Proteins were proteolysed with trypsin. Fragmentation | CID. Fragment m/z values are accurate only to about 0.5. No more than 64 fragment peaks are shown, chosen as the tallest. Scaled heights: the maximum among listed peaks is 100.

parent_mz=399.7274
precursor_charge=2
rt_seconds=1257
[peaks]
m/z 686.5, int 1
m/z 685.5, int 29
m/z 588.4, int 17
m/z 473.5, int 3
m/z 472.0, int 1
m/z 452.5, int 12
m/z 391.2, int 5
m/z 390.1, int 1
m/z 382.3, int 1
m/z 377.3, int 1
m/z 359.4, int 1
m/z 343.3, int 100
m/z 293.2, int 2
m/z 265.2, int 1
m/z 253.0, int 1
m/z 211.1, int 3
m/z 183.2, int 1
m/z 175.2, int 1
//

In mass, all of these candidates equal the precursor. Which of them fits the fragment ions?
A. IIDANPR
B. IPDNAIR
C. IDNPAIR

Candidate B. Totals of matched b and y ions: 3 for A, 7 for B and 4 for C.

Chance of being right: 99%
Peaks accounted for:
* 343.3 = y6++
* 685.5 = y6
* 588.4 = y5
* 473.5 = y4
* 211.1 = b2
* 175.2 = y1
* 359.4 = y3
* 686.5 = y6 13C